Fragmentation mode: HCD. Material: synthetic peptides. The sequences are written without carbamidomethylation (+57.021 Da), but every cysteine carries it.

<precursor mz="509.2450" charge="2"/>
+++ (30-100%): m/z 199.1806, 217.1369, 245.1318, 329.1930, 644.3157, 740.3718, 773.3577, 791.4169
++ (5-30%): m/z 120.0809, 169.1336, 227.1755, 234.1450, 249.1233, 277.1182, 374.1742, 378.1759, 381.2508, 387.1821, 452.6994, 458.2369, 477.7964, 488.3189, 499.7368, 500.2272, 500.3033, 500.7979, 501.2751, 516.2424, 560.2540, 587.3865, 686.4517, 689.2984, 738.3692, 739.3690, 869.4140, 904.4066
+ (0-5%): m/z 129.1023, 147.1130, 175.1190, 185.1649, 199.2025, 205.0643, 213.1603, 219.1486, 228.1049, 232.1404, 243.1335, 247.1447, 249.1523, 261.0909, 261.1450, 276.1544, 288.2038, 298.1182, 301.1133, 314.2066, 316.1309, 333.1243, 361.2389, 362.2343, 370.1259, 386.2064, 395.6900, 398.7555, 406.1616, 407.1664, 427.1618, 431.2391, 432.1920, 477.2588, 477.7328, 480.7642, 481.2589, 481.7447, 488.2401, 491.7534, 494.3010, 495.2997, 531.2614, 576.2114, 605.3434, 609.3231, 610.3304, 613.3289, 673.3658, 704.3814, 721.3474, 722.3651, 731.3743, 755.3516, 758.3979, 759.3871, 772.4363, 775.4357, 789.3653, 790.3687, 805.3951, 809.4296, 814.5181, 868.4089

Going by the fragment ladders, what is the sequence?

The precursor is at m/z 509.2450, its charge is 2+, and its neutral mass is 1016.475 Da.

The y-ion series, read from the C-terminus, with a start of 19.018 (water plus a proton):
y1 175.1190: +156.1012 = R
y2 232.1404: +57.0214 = G
y3 329.1930: +97.0526 = P
y4 458.2369: +129.0439 = E
y5 644.3157: +186.0788 = W
y6 773.3577: +129.0420 = E
y7 904.4066: +131.0489 = M
The whole peptide (MH+) lies 113.08 above the last y ion, matching L/I

From a start of one proton (1.007), the b ions read from the N-terminal end:
b2 245.1318: +244.1245 = a gap consistent with F + P, or L/I + M
b3 374.1742: +129.0424 = E
b4 560.2540: +186.0798 = W
b5 689.2984: +129.0444 = E
Beyond the last b ion, up to the whole peptide (MH+, less water): 310.17 = a gap (residues unknown)

Peptide match LMEWEPGR; calc. mass 1016.475 Da. The masses do not tell L from I, so that choice is not read from the ladders.

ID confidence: 99%
Peaks accounted for:
- y1, 175.1190
- a2, 217.1369
- y2, 232.1404
- b2, 245.1318
- internal ME, 261.0909
- internal EW-H2O, 298.1182
- internal EW, 316.1309
- y3, 329.1930
- b3, 374.1742
- y6-H2O++, 378.1759
- y6++, 387.1821
- y7++, 452.6994
- y4, 458.2369
- b4, 560.2540
- internal MEWE, 576.2114
- y5, 644.3157
- b5, 689.2984
- y6-H2O, 755.3516
- y6, 773.3577
- y7, 904.4066
Likely co-fragmented peptide: FEEDFISK, 2+, precursor 507.74. Ions: y1 147.1130, y2 234.1450, b2 277.1182, b3 406.1616, y4 494.3010, y5 609.3231, y6 738.3692